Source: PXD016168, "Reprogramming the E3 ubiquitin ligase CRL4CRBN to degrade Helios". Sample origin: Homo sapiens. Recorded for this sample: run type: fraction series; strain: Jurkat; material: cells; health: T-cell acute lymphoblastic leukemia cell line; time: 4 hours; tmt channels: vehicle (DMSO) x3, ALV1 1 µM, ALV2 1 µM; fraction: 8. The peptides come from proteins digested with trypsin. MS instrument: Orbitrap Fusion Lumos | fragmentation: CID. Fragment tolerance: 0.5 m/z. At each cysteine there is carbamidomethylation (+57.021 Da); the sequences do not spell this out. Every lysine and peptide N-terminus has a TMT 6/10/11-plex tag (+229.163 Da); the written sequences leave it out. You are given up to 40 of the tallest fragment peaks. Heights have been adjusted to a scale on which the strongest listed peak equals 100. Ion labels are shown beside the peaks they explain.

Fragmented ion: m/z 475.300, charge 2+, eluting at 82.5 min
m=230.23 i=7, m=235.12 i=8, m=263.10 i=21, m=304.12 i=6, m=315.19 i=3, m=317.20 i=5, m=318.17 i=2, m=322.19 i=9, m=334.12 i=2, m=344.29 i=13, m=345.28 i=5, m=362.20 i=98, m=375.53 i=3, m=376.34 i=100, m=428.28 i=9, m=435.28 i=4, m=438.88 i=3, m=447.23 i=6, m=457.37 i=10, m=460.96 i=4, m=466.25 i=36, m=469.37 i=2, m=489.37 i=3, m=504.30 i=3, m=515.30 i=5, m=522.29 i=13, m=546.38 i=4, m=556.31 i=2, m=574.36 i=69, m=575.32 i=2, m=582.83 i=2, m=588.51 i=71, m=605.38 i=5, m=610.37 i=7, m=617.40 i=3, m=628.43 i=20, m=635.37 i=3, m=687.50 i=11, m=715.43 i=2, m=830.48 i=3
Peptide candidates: unknown
Precursor neutral mass: 948.585 Da